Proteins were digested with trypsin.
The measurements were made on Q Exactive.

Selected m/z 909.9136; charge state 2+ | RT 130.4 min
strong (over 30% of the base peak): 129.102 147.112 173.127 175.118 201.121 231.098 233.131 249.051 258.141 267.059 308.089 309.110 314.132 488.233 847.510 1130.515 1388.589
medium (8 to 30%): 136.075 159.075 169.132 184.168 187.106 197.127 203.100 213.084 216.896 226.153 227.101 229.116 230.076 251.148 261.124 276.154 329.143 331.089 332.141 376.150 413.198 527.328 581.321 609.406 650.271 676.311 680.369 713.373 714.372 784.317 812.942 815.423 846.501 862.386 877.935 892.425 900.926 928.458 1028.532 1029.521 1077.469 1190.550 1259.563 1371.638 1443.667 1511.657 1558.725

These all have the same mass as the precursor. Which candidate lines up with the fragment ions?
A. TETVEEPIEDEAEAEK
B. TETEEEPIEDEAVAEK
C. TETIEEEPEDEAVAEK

A fits best. b and y ions with a match: 8 for A, 4 for B and 4 for C.

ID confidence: 99%
Peaks accounted for: 129.102 y1-H2O, 147.112 y1, 203.100 a2, 213.084 b2-H2O, 231.098 b2, 258.141 y2-H2O, 276.154 y2, 314.132 b3-H2O, 332.141 b3, 413.198 b4-H2O, 676.311 y6, 1130.515 y10, 1259.563 y11, 1388.589 y12